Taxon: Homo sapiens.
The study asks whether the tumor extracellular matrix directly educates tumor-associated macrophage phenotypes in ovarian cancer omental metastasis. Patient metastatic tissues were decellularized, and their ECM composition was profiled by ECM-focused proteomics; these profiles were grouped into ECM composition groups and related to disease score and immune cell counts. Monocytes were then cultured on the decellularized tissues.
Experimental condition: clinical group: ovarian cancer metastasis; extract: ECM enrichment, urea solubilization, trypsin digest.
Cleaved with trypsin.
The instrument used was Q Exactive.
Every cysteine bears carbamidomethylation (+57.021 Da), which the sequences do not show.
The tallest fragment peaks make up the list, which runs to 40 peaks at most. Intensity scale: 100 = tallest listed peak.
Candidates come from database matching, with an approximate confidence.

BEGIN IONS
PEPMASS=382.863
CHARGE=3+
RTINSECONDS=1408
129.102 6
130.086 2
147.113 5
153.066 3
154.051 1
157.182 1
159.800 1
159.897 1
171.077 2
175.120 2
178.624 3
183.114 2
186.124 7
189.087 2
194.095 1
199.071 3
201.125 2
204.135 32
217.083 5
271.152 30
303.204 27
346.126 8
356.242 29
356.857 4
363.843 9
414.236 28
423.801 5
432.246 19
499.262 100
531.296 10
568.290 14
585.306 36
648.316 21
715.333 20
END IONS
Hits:
1. RNIDSEEVGK	secure, 99%
PTMs: none; Molecular formula: C46H79N15O19; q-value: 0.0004; Measured neutral mass: 1145.567 Da; Peptide ends: one end was not made by the enzyme; Residues the ladder does not order: R1-N2, I3-D4, S5-E6
Matched peaks: y1 +K 147.113, y2 +G 204.135, y3 +V 303.204, y4 +E 432.246, y6 +SE 648.316, b2 +RN 271.152, b4 +ID 499.262, b6 +SE 715.333, y1-H2O 129.102, y1-NH3 130.086, y2-H2O 186.124, y4-H2O 414.236, b5-H2O 568.290, a3 356.242, internal SE-CO 189.087, internal SE-H2O 199.071, internal SE 217.083, internal SEE 346.126